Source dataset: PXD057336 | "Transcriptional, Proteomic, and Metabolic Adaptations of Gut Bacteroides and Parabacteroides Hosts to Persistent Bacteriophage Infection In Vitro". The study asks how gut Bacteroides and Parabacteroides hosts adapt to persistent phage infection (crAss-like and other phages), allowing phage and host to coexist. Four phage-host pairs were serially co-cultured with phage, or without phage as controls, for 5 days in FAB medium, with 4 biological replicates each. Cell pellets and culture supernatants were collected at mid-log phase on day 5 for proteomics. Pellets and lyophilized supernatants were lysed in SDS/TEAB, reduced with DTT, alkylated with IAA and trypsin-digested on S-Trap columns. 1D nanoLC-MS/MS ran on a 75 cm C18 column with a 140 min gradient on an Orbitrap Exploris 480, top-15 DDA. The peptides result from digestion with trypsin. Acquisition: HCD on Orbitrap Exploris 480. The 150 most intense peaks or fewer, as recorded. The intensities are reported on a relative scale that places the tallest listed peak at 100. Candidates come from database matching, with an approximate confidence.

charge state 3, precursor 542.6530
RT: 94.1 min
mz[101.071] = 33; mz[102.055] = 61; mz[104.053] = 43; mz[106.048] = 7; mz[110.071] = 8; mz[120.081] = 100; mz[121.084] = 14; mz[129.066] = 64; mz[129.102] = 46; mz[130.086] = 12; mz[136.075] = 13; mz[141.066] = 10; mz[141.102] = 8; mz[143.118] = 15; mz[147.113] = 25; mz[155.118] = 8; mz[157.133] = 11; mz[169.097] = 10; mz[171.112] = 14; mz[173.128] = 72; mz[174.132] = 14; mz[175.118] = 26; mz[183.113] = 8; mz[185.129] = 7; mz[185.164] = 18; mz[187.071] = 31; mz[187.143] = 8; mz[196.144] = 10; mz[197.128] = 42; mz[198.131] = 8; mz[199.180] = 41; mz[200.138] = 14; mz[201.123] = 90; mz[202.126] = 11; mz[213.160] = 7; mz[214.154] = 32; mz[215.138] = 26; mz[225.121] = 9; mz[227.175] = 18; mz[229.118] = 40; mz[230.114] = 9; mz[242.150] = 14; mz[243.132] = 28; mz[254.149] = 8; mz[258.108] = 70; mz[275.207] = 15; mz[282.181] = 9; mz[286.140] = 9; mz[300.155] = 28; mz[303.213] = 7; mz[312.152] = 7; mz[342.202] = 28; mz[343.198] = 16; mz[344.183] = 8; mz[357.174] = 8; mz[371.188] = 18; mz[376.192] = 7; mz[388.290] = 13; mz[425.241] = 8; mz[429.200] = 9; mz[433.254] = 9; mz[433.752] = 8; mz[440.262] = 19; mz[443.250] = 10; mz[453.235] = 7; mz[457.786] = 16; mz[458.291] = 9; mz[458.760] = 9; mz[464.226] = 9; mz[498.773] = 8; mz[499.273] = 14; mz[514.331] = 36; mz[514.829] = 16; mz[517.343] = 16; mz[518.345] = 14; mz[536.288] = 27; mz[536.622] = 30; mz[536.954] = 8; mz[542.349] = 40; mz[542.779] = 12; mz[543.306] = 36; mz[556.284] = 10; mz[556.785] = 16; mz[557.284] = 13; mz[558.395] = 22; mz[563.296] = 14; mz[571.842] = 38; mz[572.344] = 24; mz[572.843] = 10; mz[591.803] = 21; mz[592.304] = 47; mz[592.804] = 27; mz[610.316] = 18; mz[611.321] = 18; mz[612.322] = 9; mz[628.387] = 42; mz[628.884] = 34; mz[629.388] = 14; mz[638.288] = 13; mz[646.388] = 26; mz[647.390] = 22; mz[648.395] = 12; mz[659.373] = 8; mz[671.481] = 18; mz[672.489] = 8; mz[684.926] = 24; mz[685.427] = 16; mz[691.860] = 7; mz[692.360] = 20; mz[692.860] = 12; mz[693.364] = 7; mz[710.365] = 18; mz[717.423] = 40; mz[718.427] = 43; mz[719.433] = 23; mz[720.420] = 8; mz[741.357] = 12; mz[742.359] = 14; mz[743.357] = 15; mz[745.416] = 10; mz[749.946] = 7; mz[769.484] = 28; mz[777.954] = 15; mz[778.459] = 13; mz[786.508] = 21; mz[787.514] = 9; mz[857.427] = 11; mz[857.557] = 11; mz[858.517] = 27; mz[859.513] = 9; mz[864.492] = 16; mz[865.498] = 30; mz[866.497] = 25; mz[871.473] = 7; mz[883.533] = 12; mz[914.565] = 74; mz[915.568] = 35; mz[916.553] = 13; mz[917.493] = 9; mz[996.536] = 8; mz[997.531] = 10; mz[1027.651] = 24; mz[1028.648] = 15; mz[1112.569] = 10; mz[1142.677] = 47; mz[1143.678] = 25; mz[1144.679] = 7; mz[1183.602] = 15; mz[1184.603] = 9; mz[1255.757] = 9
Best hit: AGEIIDLGADLGIIKK
Estimated confidence: firm
Modifications: none; Calculated mass: 1624.9400 Da; Share of listed intensity explained: 37%; Bond coverage: 13 of 15; Order not fixed by the main ion series: G8-A9, G12-I13
What each peak is:
y1	147.113
y2	275.207
y3	388.290
y5	558.395
y6	671.481
y7	786.508
y9	914.565
y9^2+	457.786
y10	1027.651
y10^2+	514.331
y11	1142.677
y11^2+	571.842
y12	1255.757
y12^2+	628.387
y13^2+	684.926
y15^2+	777.954
b2	129.066
b3	258.108
b4	371.188
y1-H2O	129.102
y1-NH3	130.086
y7-NH3	769.484
a2	101.071
a3	230.114
a4	343.198
DLG internal	286.140
GEI internal	300.155
IID internal	342.202
DLGA internal	357.174
E immonium	102.055
y9^2+ isotope	458.291
y10^2+ isotope	514.829
y11^2+ isotope	572.344
y11^2+ 2nd isotope	572.843
y12^2+ isotope	628.884
y12^2+ 2nd isotope	629.388
y6 isotope	672.489
y13^2+ isotope	685.427
y15^2+ isotope	778.459
y7 isotope	787.514
y9 isotope	915.568
y10 isotope	1028.648
y11 isotope	1143.678
y11 2nd isotope	1144.679
Another precursor seems to contribute: QLSIADMFAETIKR, 3+, precursor 541.62. Ions: y1 175.118, b2 242.150, y2 303.213, y4 517.343, y5 646.388, y6 717.423, y7 864.492